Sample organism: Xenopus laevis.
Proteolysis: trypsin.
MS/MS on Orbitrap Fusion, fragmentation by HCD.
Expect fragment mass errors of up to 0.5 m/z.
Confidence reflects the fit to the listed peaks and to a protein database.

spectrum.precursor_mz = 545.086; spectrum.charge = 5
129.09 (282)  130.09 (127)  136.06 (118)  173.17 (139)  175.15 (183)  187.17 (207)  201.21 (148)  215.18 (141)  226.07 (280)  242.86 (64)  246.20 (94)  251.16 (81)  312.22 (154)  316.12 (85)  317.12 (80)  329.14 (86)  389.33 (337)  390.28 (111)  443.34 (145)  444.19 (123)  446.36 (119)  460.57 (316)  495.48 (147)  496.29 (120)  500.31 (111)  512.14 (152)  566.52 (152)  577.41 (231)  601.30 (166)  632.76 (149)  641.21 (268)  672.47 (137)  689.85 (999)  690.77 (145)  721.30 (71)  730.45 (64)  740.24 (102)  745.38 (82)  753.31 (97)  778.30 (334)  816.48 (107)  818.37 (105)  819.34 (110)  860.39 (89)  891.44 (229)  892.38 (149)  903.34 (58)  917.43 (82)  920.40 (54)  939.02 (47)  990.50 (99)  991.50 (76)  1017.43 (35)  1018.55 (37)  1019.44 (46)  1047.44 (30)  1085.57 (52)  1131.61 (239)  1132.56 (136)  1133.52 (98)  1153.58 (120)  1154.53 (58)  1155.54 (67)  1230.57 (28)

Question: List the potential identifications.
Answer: LTVKDMQSLDVLPQYVLHEAEHR [99%]

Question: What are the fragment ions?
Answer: 136.06: Y immonium | 175.15: y1 | 187.17: a2 | 215.18: b2 | 312.22: y2 | 446.36: y7++ | 460.57: y11+++ | 512.14: y4 | 566.52: b10++ | 577.41: y9++ | 641.21: y5 or y10++ | 672.47: b12++ | 689.85: y11++ | 778.30: y6 | 816.48: b7 | 891.44: y7 | 892.38: y7 isotope | 903.34: b8 | 990.50: y8 | 991.50: y8 isotope | 1017.43: y17++ | 1131.61: b10 | 1132.56: b10 isotope | 1153.58: y9 | 1154.53: y9 isotope | 1230.57: b11

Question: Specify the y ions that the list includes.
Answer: y1, y2, y4, y6, y7, y8, y9, y11 and y17.

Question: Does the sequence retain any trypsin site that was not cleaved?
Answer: The count is 1, after K4.